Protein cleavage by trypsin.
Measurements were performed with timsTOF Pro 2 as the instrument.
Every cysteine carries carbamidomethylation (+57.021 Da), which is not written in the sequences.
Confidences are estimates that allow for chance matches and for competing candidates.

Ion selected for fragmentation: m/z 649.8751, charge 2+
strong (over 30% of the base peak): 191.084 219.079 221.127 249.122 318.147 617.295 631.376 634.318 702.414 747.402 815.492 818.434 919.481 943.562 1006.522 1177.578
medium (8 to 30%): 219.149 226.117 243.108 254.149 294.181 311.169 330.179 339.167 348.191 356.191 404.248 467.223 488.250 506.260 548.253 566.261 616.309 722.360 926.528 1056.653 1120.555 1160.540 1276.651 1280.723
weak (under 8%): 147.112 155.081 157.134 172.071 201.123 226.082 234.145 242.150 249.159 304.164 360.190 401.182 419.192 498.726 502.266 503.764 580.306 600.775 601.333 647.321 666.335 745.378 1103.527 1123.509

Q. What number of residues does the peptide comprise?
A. It contains 12 residues.

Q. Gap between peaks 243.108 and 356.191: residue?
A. With a residue mass of 113.084, leucine or isoleucine (L/I) matches the gap of 113.083.

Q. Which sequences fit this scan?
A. {"QNIQLAVQGISK": "very strong, 99%"}

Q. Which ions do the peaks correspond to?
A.
mz,ion
147.112,y_1
226.082,b_2-NH3
234.145,y_2
243.108,b_2
339.167,b_3-NH3
356.191,b_3
404.248,y_4
467.223,b_4-NH3
580.306,b_5-NH3
631.376,y_6
702.414,y_7
815.492,y_8
926.528,y_9-NH3
943.562,y_9
1056.653,y_10

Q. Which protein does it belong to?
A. Importin N-terminal domain-containing protein (GSPATT00011197001, A0CXP8), residues 510 to 521 (shared; other genes: 3).

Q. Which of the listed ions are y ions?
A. y1, y2, y4, y6, y7, y8, y9 and y10.

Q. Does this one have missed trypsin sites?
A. No.